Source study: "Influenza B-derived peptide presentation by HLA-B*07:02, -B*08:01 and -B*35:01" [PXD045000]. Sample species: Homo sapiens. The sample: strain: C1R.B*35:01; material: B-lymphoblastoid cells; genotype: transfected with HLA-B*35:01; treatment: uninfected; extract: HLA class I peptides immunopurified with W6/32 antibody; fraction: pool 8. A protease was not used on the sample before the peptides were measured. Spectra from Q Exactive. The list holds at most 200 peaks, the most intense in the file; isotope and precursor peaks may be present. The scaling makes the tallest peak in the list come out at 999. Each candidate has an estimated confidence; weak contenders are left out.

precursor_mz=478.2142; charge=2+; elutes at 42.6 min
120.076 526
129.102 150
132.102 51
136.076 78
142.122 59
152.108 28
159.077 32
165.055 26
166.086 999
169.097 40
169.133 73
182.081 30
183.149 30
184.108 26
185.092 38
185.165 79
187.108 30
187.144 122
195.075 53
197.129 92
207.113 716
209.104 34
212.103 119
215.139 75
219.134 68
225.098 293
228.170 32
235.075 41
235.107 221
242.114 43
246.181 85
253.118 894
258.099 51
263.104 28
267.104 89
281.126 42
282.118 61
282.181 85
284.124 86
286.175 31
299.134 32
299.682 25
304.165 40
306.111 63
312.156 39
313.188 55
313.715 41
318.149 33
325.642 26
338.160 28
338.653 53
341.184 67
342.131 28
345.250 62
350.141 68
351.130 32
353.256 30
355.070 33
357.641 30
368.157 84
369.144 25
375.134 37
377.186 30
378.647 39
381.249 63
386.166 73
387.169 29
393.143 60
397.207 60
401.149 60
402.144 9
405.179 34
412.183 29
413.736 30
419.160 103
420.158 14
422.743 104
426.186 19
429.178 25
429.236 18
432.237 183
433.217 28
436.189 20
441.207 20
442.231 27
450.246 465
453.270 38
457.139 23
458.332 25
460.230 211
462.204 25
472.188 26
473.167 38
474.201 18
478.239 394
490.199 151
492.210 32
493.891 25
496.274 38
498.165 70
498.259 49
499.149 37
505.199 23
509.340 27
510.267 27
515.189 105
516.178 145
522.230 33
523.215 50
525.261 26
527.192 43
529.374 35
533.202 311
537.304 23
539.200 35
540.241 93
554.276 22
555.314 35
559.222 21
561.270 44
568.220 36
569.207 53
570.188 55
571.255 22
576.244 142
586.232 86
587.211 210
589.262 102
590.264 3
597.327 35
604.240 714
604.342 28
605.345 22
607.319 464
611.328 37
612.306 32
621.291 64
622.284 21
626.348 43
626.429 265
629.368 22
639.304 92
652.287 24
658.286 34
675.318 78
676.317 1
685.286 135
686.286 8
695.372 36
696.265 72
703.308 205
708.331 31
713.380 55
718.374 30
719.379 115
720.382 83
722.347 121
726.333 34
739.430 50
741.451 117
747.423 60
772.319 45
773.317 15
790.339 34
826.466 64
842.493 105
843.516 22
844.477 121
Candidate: NPSSM(+15.99)AVSF
Chance of being right: 0.99
Elemental formula: C40H62N10O15S
Monoisotopic mass: 954.4117 Da
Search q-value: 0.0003
Protein match: Dynamin-binding protein (DNMBP, Q6XZF7)
Location: 1386-1394
Marked peaks: 166.086 y1 | 184.108 a2 | 195.075 b2-NH3 | 212.103 b2 | 235.107 y2-H2O | 253.118 y2 | 281.126 b3-H2O | 299.134 b3 | 306.111 int(SM(+15.99)A) | 318.149 int(M(+15.99)AV) | 368.157 b4-H2O | 369.144 b4-NH3 | 386.166 b4 | 387.169 b4 M+1 | 393.143 int(SSM(+15.99)A) | 405.179 int(SM(+15.99)AV) | 419.160 int(PSSM(+15.99)) | 490.199 int(PSSM(+15.99)A) | 515.189 b5-H2O | 516.178 b5-NH3 | 533.202 b5 | 540.241 b6-CH4SO | 576.244 a6 | 586.232 b6-H2O | 587.211 b6-NH3 | 589.262 int(PSSM(+15.99)AV) | 590.264 int(PSSM(+15.99)AV) M+1 | 604.240 b6 | 703.308 b7 | 790.339 b8